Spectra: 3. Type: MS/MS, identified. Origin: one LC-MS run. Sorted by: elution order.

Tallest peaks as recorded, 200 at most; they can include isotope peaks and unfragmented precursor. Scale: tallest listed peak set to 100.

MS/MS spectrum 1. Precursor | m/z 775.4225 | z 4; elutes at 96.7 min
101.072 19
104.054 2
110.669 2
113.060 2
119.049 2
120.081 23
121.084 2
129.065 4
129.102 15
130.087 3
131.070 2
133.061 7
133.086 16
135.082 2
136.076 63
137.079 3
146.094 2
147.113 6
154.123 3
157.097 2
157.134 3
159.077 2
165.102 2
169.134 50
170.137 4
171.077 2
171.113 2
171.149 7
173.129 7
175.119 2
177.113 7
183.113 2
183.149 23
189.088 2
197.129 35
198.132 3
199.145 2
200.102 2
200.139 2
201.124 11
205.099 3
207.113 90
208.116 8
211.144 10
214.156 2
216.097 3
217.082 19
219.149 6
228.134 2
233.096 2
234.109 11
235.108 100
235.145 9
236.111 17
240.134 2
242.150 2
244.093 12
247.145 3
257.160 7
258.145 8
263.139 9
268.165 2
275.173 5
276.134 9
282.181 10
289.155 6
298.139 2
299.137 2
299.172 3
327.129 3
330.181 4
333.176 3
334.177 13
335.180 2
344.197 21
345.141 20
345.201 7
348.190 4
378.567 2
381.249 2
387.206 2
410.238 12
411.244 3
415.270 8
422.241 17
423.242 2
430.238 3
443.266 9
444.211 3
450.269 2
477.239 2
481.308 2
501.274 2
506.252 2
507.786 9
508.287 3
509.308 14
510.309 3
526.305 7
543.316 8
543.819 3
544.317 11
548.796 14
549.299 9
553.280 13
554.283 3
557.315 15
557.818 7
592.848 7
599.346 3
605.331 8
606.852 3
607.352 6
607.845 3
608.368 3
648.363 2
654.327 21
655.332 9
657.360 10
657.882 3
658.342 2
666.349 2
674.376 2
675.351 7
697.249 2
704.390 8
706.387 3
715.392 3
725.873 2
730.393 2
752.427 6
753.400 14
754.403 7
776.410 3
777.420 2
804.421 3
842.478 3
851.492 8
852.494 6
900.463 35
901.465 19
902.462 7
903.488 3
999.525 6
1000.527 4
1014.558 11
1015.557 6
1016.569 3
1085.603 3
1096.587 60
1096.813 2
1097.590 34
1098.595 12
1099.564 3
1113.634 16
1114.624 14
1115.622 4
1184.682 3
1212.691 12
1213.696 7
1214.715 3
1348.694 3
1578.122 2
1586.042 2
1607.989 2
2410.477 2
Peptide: AYVPIAQVKDVYVVTDQIPVFVTMFQK
Est. probability: 99%
Formula: C147H228N32O39S
Order not fixed by the main ion series: A1-Y2, P4-I5, A6-V8, K9-D10, V13-Q17
Assignments:
101.07 Q immonium
104.05 M immonium
120.08 F immonium
121.08 F immonium 13C
129.10 y1-H2O
130.09 y1-NH3
136.08 Y immonium
137.08 Y immonium 13C
147.11 y1
169.13 internal VP-CO
170.14 internal VP-CO 13C
171.15 internal VV-CO
173.13 internal VT-CO
183.11 internal VT-H2O
183.15 internal PI-CO
189.09 internal TD-CO
197.13 internal VP
198.13 internal VP 13C
199.15 internal VV
200.10 internal AQ
200.14 internal QV-CO
201.12 internal VT
205.10 internal TM-CO
207.11 a2
208.12 a2 13C
211.14 internal PI
214.16 internal QI-CO
216.10 internal DQ-CO
217.08 internal TD
219.15 internal VF-CO
228.13 internal QV
233.10 internal TM
235.11 b2
235.15 internal YV-CO
236.11 b2 13C
242.15 internal QI
244.09 internal DQ
247.15 internal VF
257.16 y2-H2O
258.15 y2-NH3
263.14 internal YV
275.17 y2
276.13 internal FQ
282.18 internal PIA
299.17 internal AQV
327.13 internal TDQ-H2O
330.18 internal FVT-H2O
334.18 b3
335.18 b3 13C
344.20 internal PVF
345.14 internal TDQ
345.20 internal PVF 13C
348.19 internal FVT
381.25 internal VPIA
410.24 internal PIAQ
411.24 internal PIAQ 13C
422.24 y3
423.24 y3 13C
443.27 internal PVFV
444.21 internal VTDQ
477.24 internal DVYV
509.31 internal PIAQV
510.31 internal PIAQV 13C
526.31 b5-H2O
544.32 b5
548.80 y9²⁺
549.30 y9²⁺ 13C
553.28 y4
554.28 y4 13C
592.85 b11²⁺
605.33 y10²⁺
654.33 y5
655.33 y5 13C
674.38 b12²⁺
675.35 internal PVFVTM
715.39 b13-NH3²⁺
753.40 y6
754.40 y6 13C
842.48 b8
900.46 y7
901.47 y7 13C
902.46 y7 13C2
999.53 y8
1000.53 y8 13C
1085.60 b10
1096.59 y9
1097.59 y9 13C
1098.60 y9 13C2
1184.68 b11

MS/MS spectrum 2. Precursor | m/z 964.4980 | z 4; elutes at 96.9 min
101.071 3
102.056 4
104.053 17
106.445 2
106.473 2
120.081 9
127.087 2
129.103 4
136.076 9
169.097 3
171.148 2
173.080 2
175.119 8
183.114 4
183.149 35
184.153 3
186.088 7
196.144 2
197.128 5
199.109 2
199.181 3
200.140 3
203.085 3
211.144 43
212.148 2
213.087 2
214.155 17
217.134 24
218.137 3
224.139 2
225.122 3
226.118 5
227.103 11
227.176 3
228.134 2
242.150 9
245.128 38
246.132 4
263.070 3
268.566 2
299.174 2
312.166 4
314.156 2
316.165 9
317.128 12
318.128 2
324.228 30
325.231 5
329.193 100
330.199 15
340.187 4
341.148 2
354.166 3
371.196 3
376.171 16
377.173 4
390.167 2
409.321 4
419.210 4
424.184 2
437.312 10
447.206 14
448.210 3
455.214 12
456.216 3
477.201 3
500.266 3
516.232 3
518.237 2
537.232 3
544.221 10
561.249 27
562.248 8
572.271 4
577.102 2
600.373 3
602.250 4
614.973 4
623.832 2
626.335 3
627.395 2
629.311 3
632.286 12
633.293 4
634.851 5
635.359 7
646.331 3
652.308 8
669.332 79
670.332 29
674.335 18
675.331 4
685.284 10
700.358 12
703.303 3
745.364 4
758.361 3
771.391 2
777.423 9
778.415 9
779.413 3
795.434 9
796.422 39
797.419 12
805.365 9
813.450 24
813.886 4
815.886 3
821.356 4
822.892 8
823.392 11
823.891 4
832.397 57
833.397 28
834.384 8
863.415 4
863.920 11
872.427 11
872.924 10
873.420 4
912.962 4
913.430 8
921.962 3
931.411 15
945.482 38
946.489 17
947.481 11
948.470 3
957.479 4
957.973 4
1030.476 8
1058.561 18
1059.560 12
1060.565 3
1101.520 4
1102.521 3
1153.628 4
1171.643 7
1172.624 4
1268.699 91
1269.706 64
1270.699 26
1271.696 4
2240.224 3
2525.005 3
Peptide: QLESNKIPELDM[Oxidation]TEVVAPFMANIPLLLYPQDGPR
Est. probability: 99%
Formula: C173H276N42O53S2
Order not fixed by the main ion series: Q1-L2, S4-N5, P8-E14, P18-I23, P29-D31, G32-P33
Assignments:
101.07 a1
102.06 E immonium
104.05 M immonium
120.08 F immonium
136.08 Y immonium
169.10 internal AP
175.12 y1
183.15 internal IP-CO
184.15 internal IP-CO 13C
186.09 internal AN
199.11 internal PE-CO
199.18 internal LL-CO
200.14 internal NI-CO
203.09 internal MA
211.14 internal IP
212.15 internal IP 13C
214.16 a2
217.13 internal PF-CO
218.14 internal PF-CO 13C
224.14 b2-H2O
225.12 b2-NH3
226.12 internal PQ
227.10 internal PE
227.18 internal LL
228.13 internal NI
242.15 b2
245.13 internal PF
246.13 internal PF 13C
263.07 internal DM[Oxidation]
299.17 internal ANI
312.17 y3-NH3
316.17 internal APF
317.13 internal MAN
318.13 internal MAN 13C
324.23 internal IPL
325.23 internal IPL 13C
329.19 y3
330.20 y3 13C
340.19 internal IPE
341.15 internal PQD
354.17 b3-NH3
371.20 b3
376.17 internal PFM
377.17 internal PFM 13C
437.31 internal IPLL
447.21 internal APFM
448.21 internal APFM 13C
455.21 internal PELD
456.22 internal PELD 13C
477.20 internal LDM[Oxidation]T
561.25 internal PFMAN
562.25 internal PFMAN 13C
572.27 b5
600.37 internal PLLLY
602.25 internal PELDM[Oxidation]
626.34 y11-NH3²⁺
634.85 y11²⁺
652.31 y6-NH3
669.33 y6
670.33 y6 13C
674.34 internal PFMANI
700.36 b6
795.43 b7-H2O
796.42 b7-NH3
797.42 b7-NH3 13C
813.45 b7
813.89 b14-H2O²⁺
822.89 b14²⁺
823.39 b14²⁺ 13C
823.89 b14²⁺ 13C2
832.40 y7
833.40 y7 13C
863.42 b15-H2O²⁺
863.92 b15-NH3²⁺
872.43 b15²⁺
872.92 b15²⁺ 13C
873.42 b15²⁺ 13C2
912.96 b16-H2O²⁺
921.96 b16²⁺
945.48 y8
946.49 y8 13C
948.47 b17-H2O²⁺
957.48 b17²⁺
957.97 b17²⁺ 13C
1058.56 y9
1059.56 y9 13C
1060.57 y9 13C2
1153.63 y10-H2O
1171.64 y10
1268.70 y11
1269.71 y11 13C
1270.70 y11 13C2
1271.70 y11 13C3

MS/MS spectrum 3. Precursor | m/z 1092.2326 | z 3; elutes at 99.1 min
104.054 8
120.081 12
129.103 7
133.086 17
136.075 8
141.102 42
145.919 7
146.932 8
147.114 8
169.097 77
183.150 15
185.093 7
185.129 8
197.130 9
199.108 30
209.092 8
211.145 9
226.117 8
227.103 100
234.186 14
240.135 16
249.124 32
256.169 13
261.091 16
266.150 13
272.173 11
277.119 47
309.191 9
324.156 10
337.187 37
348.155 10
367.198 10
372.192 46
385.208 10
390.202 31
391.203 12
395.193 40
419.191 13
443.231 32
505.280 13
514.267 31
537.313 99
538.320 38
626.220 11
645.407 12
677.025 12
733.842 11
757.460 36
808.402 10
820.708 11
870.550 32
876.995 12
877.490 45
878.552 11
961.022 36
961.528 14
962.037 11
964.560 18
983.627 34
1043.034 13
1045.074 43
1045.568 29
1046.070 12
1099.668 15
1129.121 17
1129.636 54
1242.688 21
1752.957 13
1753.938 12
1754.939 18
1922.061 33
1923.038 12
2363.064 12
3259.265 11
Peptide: EFLAAMEPEPAPAPAPEEWLDILGNGLLRK
Est. probability: 90%
Formula: C150H232N36O44S
Order not fixed by the main ion series: E1-F2, A4-E9, P10-A11, P12-A13, P14-A15, P16-D21, G24-R29
Assignments:
104.05 M immonium
120.08 F immonium
129.10 y1-H2O
147.11 y1
240.14 internal APA
249.12 a2
266.15 internal PAP
277.12 b2
324.16 internal PEP
337.19 internal PAPA
372.19 b3-H2O
390.20 b3
391.20 b3 13C
395.19 internal PEPA
443.23 b4-H2O
505.28 internal PAPAPA
514.27 b5-H2O
757.46 y7
870.55 y8
877.00 y15²⁺
961.02 y17²⁺
961.53 y17²⁺ 13C
962.04 y17²⁺ 13C2
983.63 y9
1045.07 y19²⁺
1045.57 y19²⁺ 13C
1046.07 y19²⁺ 13C2
1129.12 y21²⁺
1752.96 y15

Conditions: This sample is of Homo sapiens origin. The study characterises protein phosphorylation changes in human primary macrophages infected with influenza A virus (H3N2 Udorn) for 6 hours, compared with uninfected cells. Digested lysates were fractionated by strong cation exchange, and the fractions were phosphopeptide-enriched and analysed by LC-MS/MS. The sample: material: primary macrophages; treatment: uninfected; time: 6 h; extract: phosphopeptide enrichment (iron affinity); method: Q Exactive positive DDA top10 HCD, 110 min gradient. The protein sample was treated with trypsin for digestion. Fragmentation | HCD.